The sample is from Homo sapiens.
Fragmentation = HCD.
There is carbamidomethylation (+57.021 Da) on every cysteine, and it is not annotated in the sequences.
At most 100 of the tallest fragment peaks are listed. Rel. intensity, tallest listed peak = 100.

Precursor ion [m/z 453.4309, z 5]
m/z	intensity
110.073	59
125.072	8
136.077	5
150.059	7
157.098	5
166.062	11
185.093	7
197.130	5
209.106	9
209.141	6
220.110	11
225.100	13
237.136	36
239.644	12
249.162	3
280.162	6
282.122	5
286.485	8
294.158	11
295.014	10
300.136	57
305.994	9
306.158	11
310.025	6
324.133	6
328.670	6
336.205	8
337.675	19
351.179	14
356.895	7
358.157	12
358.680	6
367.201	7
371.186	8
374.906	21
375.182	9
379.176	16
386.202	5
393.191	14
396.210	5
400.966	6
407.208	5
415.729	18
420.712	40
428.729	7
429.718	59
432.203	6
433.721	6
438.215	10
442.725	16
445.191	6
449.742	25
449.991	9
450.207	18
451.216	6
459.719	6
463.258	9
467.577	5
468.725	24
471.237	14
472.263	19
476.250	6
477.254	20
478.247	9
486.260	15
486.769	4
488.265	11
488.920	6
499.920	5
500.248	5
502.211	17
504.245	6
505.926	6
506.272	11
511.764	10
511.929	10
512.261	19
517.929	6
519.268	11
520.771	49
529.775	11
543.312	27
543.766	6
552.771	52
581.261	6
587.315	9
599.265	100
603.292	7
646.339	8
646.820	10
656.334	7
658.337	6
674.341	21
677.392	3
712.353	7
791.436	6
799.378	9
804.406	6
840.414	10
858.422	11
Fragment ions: 150.059 y1 | 358.157 y3 | 445.191 y4 | 502.211 y5 | 599.265 y6 | 300.136 y6²⁺ | 712.353 y7 | 799.378 y8 | 468.725 y9²⁺ | 504.245 y10²⁺ | 552.771 y11²⁺ | 603.292 y12²⁺ | 237.136 b2 | 336.205 b3 | 587.315 b5 | 294.158 b5²⁺ | 674.341 b6 | 337.675 b6²⁺ | 386.202 b7²⁺ | 858.422 b8 | 429.718 b8²⁺ | 486.260 b9²⁺ | 529.775 b10²⁺ | 488.920 b14³⁺ | 517.929 b15³⁺ | 581.261 y6-H2O | 459.719 y9-H2O²⁺ | 543.766 y11-H2O²⁺ | 656.334 b6-H2O | 328.670 b6-H2O²⁺ | 840.414 b8-H2O | 420.712 b8-H2O²⁺ | 477.254 b9-H2O²⁺ | 520.771 b10-H2O²⁺ | 209.141 a2 | 157.098 internal SP-CO | 185.093 internal SP | 209.106 internal AH | 225.100 internal HS | 282.122 internal GSH | 306.158 internal PAH | 351.179 internal HVN | 379.176 internal PGSH | 393.191 internal PAHS | 407.208 internal TPAH | 438.215 internal VNHS | 506.272 internal PAHSI | 110.073 imm H
Top hit: VHVNHSPSISTPAHSIPGSHAM
Conf.: 0.99
Other contenders: -
Formula: C97H151N31O30S
Precursor mass error: +9.6 ppm
Matched intensity: 64%
Cleavages seen: 18 of 21
From protein: Calcium-activated chloride channel regulator 2 (CLCA2, Q9UQC9)
Position in protein: 689-710
Taxon: Homo sapiens
Measured neutral mass: 2262.118 Da
Stretches of unproven order: V1-H2, N4-H5, H20-A21